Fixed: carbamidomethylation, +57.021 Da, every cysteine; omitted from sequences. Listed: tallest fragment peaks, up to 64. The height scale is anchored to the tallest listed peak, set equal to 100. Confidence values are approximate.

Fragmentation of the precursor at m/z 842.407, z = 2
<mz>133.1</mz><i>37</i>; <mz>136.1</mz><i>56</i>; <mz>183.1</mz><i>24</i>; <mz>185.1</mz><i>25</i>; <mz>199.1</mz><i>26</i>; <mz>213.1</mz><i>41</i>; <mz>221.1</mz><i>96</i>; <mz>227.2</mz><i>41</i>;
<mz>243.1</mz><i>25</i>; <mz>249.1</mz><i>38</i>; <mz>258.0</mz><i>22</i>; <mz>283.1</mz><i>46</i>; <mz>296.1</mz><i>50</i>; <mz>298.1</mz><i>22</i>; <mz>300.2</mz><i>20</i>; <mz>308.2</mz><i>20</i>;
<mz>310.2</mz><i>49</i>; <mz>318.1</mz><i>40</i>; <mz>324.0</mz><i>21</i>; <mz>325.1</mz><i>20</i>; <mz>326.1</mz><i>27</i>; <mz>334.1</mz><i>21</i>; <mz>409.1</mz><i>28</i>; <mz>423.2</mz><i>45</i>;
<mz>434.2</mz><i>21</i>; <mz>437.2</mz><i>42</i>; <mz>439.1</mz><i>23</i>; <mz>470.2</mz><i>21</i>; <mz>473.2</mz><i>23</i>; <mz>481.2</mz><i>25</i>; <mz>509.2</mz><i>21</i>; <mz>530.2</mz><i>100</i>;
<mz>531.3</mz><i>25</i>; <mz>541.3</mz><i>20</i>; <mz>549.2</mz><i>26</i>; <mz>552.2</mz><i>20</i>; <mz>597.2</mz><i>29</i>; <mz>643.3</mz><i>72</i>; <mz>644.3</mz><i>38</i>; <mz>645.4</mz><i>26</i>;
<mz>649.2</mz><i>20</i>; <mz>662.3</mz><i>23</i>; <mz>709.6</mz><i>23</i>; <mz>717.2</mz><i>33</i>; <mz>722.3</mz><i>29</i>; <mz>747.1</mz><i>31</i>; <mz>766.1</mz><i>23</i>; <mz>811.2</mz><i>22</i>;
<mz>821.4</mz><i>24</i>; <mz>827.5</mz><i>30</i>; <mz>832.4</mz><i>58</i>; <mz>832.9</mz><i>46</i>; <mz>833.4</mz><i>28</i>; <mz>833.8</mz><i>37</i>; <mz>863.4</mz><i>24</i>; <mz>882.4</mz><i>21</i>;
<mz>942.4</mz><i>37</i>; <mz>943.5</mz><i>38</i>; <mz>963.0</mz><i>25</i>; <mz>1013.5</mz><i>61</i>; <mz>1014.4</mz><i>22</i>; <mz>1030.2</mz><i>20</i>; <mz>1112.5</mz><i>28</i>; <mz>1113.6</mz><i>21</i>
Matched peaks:
y2 +YK	310.2
y3 +Y	473.2
y4 +G	530.2
y5 +I	643.3
y7 +AI	827.5
y8 +D	942.4
y9 +A	1013.5
y10 +V	1112.5
b2 +TF	249.1
b3 +C	409.1
a2	221.1
Y immonium	136.1
y4 13C	531.3
y5 13C	644.3
y9 13C	1014.4
y10 13C	1113.6
Top candidate: TFCYVADAIIGYYK 99%
Molecular formula: C80H114N16O22S
Intensity explained: 35%
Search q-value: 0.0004
Precursor neutral mass: 1682.799 Da
Order taken from the database: T1-F2, A8-I9, Y13-K14

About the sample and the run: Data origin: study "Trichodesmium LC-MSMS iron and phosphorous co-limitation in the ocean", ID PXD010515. The sample under study is from Trichodesmium erythraeum IMS101. Trichodesmium erythraeum IMS101 was grown under replete, iron-limited, phosphorus-limited and Fe/P co-limited conditions. Cell lines had been selected under 380 or 750 ppm CO2 for about 7 years. The study compares label-free proteomes across nutrient and CO2 treatments with three biological replicates each. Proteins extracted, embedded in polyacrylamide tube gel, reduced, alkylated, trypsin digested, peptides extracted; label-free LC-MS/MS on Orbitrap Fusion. Recorded for this sample: strain: IMS101. Protease for the digest: trypsin. Tandem mass spectra were obtained on Orbitrap Fusion. Fragment tolerance: 0.5 m/z.